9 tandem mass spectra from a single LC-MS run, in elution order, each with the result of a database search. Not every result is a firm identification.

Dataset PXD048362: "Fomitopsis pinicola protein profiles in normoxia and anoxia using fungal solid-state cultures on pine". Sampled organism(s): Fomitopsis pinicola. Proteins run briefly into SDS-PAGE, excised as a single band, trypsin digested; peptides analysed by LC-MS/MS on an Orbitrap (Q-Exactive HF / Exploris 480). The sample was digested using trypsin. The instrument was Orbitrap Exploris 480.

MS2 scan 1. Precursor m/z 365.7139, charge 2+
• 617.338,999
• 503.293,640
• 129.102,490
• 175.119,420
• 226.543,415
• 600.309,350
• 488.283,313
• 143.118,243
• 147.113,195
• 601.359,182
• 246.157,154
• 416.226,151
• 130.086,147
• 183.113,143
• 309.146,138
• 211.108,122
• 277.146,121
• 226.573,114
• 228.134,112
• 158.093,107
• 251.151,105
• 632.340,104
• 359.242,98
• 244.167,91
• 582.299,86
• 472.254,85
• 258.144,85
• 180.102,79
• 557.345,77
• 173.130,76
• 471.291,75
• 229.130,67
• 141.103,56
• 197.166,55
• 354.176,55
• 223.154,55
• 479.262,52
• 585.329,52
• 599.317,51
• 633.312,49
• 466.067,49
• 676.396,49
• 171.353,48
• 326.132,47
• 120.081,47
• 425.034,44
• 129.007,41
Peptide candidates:
1. INGSLAR	85%
2. anything else	15%
Calculated mass: 729.4133 Da; Matched intensity: 44%; Residues the ladder does not order: G3-S4
Ion assignments:
y(1)-17: 158.093
y(1): 175.119
b(2)-17: 211.108
b(2): 228.134
y(2)-17: 229.130
y(2): 246.157
internal GSL: 258.144
b(4)-18: 354.176
y(3): 359.242
y(5): 503.293
y(6)-17: 600.309
y(6): 617.338

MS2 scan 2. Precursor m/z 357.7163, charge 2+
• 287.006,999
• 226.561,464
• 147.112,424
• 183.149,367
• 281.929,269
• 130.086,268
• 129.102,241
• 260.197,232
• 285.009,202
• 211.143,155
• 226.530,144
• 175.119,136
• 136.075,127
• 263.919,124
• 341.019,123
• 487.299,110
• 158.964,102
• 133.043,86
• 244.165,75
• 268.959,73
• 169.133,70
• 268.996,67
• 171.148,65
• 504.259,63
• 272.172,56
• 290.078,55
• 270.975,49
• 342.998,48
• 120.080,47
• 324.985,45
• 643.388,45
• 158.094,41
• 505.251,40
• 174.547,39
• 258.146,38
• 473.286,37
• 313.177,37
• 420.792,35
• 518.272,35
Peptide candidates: not identified

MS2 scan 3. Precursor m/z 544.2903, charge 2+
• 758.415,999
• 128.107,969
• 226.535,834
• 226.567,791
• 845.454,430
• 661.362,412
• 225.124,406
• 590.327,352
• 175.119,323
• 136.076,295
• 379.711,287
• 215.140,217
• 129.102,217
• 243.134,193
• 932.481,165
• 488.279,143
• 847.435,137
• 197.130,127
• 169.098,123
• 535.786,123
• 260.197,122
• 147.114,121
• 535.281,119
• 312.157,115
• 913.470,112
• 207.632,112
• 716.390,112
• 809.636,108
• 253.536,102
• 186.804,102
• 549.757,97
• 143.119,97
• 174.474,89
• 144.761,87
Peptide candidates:
1. IESPAISSGAR	45%
2. IEPSAISSGAR	25%
3. anything else	30%
The peaks leave doubt about the order of one residue pair.
Ion assignments under the best match:
internal PA: 169.098
y(1): 175.119
a(2): 215.140
b(2)-18: 225.124
b(2): 243.134
b(3)-18: 312.157
y(8)^2: 379.711
parent-18^2: 535.281
parent-17^2: 535.786
y(6): 590.327
y(7): 661.362
y(8): 758.415
y(9): 845.454
b(10): 913.470

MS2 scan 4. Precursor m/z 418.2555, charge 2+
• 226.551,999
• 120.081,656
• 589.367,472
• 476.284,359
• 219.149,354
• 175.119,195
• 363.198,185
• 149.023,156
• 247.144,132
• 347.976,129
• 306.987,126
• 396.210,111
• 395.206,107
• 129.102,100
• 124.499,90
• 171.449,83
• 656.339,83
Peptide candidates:
1. VFILSTR	65%
2. VFLLSTR	10%
3. anything else	25%
The sequence fits with Ile and with Leu.
Ion assignments under the best match:
imm F: 120.081
y(1): 175.119
a(2): 219.149
b(2): 247.144
y(3): 363.198
y(4): 476.284
y(5): 589.367

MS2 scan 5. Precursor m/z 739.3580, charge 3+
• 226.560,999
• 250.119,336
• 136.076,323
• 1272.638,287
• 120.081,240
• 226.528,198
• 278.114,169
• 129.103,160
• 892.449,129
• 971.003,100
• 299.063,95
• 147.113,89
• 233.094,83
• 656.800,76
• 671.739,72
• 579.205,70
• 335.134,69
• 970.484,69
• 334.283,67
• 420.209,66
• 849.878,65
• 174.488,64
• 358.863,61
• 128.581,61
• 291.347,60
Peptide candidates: unknown

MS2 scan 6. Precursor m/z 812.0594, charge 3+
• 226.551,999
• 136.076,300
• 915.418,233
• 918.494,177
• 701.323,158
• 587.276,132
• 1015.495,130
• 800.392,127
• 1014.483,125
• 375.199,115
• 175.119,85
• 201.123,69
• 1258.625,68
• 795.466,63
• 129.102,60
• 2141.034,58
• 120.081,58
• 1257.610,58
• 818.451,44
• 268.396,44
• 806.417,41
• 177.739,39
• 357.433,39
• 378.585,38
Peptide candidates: unassigned

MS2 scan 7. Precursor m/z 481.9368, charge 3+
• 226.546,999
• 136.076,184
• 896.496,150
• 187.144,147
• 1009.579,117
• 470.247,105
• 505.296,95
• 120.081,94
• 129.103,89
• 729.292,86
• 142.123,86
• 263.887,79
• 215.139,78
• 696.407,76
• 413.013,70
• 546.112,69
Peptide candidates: none found

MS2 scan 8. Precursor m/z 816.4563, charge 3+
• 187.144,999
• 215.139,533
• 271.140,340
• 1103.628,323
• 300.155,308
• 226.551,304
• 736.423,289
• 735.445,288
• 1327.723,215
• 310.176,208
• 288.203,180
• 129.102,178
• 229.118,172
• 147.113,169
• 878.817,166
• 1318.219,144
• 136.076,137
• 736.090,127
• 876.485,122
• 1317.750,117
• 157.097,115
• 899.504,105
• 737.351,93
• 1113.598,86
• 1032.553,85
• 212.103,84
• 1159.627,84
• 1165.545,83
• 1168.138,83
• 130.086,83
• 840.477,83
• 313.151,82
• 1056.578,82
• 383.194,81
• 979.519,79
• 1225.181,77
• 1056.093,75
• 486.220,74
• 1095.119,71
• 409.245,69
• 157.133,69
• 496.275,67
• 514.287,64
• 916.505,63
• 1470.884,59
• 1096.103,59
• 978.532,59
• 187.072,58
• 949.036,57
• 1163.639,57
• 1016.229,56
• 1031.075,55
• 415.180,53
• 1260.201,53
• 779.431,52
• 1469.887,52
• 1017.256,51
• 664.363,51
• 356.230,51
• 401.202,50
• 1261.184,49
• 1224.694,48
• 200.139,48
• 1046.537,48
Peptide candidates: no confident match

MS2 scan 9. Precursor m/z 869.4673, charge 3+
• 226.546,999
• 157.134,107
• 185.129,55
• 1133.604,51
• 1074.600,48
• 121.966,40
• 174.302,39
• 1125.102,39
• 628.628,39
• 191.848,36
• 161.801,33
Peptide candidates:
1. EEVILRERLATMWPSGGLGIGGHK	35%
2. anything else	65%
Ion assignments:
y(21)^2: 1125.102
b(21)^2: 1133.604